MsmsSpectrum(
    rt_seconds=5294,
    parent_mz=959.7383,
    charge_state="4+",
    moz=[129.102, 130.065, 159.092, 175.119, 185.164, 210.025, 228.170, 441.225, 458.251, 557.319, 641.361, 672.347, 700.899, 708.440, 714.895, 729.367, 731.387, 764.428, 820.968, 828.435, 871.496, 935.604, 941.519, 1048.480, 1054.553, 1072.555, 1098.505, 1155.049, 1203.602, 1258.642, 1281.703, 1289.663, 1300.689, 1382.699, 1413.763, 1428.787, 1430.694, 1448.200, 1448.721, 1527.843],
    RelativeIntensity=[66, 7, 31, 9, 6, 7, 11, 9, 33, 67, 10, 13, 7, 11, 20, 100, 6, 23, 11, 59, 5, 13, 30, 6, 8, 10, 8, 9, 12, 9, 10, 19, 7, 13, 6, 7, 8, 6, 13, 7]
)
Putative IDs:
- VKPLRLLDGSSDFVLTYEDKEGDWMLVGDVPWR (prob. 98%)
Modifications: none
Precursor mass error: -1.3 ppm
Intensity explained: 81%
Cleavages seen: 17 of 32
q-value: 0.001
Measured neutral mass: 3834.924 Da
Fragment ions:
imm W: 159.092
y1: 175.119
b2: 228.170
y3-NH3: 441.225
y3: 458.251
y4: 557.319
b12++: 641.361
y5: 672.347
PLRLLD internal: 708.440
b13++: 714.895
y6: 729.367
b14++: 764.428
b15++: 820.968
y7: 828.435
b16++: 871.496
b8: 935.604
y8: 941.519
y9-H2O: 1054.553
y9: 1072.555
y18++: 1098.505
y19++: 1155.049
y31+++: 1203.602
y10: 1258.642
b12: 1281.703
b23++: 1289.663
b24++: 1382.699
b13: 1428.787
y12: 1430.694
b25++: 1448.200
b14: 1527.843

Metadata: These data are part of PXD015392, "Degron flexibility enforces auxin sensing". Source organism: Arabidopsis thaliana. Digestion was done with trypsin. Instrument | Q Exactive Plus.